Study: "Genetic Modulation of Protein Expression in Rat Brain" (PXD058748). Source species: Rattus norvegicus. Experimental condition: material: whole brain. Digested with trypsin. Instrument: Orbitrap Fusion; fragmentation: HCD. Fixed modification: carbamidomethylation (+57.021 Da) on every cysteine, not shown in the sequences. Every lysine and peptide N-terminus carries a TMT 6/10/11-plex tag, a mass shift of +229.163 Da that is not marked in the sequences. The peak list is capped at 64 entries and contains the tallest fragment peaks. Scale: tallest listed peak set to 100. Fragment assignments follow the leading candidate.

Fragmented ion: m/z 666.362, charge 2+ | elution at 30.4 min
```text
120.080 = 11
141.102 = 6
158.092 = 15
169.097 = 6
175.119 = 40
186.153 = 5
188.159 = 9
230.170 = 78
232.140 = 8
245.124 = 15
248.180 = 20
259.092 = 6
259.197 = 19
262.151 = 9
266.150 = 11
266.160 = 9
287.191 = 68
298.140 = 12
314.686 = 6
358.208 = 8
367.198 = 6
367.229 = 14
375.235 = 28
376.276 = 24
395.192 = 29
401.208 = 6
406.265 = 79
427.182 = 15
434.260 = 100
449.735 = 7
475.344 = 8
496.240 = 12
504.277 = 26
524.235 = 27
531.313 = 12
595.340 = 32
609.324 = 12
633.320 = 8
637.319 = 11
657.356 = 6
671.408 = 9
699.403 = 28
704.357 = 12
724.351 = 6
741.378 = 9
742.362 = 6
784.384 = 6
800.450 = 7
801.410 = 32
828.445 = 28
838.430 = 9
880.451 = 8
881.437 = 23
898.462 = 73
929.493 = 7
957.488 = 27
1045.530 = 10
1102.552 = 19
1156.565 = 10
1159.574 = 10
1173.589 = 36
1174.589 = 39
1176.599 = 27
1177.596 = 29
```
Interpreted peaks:
* 434.26 = b2
* 406.27 = a2
* 230.17 = whole tag
* 898.46 = y8
* 287.19 = b1
* 175.12 = y1
* 801.41 = y7
* 395.19 = PPAE internal
* 699.40 = b5
* 828.45 = b6
* 375.24 = y3
* 524.24 = PPAEE internal
* 957.49 = b7
* 504.28 = y4
* 881.44 = y8-NH3
* 259.20 = a1
* 158.09 = y1-NH3
* 427.18 = PAEE internal
* 245.12 = y2-NH3
* 531.31 = b3
* 704.36 = y6
* 298.14 = PAE internal
* 266.15 = PPA internal
* 120.08 = F immonium
* 637.32 = PPAEEL internal
* 1045.53 = y9
* 671.41 = a5
* 262.15 = y2
* 880.45 = y8-H2O
* 633.32 = y5
* 358.21 = y3-NH3
* 800.45 = a6
* 449.74 = y8++
* 929.49 = a7
* 784.38 = y7-NH3
* 259.09 = EE internal
* 169.10 = PA internal
* 657.36 = prec-H2O++
* 401.21 = y7++
* 141.10 = PA-CO internal
Candidates, best first: {"GFPPAEELSR": "99%"}
Formula: C57[13C]4H95N14[15N]O18 | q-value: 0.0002